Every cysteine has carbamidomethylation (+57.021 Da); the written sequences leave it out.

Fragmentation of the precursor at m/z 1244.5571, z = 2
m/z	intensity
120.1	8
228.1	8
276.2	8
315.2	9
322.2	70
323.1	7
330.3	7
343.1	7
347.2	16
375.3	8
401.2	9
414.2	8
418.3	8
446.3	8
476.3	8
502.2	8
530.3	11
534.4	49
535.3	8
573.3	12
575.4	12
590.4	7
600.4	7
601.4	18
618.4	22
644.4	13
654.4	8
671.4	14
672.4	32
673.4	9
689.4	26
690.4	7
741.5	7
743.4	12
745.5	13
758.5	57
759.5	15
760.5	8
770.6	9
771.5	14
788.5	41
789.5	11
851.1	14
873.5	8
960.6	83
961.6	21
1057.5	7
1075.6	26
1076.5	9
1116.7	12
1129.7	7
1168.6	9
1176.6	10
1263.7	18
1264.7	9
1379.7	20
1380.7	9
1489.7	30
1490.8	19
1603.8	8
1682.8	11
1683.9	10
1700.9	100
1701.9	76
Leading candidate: AVGFAENVPNPESTN(+0.98)SDSHPDFR [98%]
Formula: C106H154N30O40 | Error: +2.3 ppm | Protein: Ubiquinol cytochrome c oxidoreductase, putative (TGME49_320220, A0A125YZC1)
Peak annotations: immonium F 120.1 | b3 228.1 | y2 322.2 | a4 347.2 | b4 375.3 | a5 418.3 | b5 446.3 | y4 534.4 | y4 isotope 535.3 | b6 575.4 | y5-17 654.4 | y5 or b7-18 671.4 | b7-17 672.4 | b7-17 isotope 673.4 | b7 689.4 | b7 isotope 690.4 | y6-17 741.5 | y13^2 745.5 | y6 758.5 | y6 isotope 759.5 | b8-18 770.6 | b8-17 771.5 | b8 788.5 | b8 isotope 789.5 | y15^2 851.1 | y7 873.5 | y8 960.6 | y8 isotope 961.6 | y9 1075.6 | y9 isotope 1076.5 | y10 1176.6 | y11 1263.7 | y11 isotope 1264.7 | y13 1489.7 | y13 isotope 1490.8 | y14 1603.8 | y15-18 1682.8 | y15-18 isotope 1683.9 | y15 1700.9 | y15 isotope 1701.9

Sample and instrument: The sample material stems from Toxoplasma gondii. Digestion: trypsin. The spectra were recorded on Orbitrap Eclipse. Fragment tolerance: 0.5 m/z.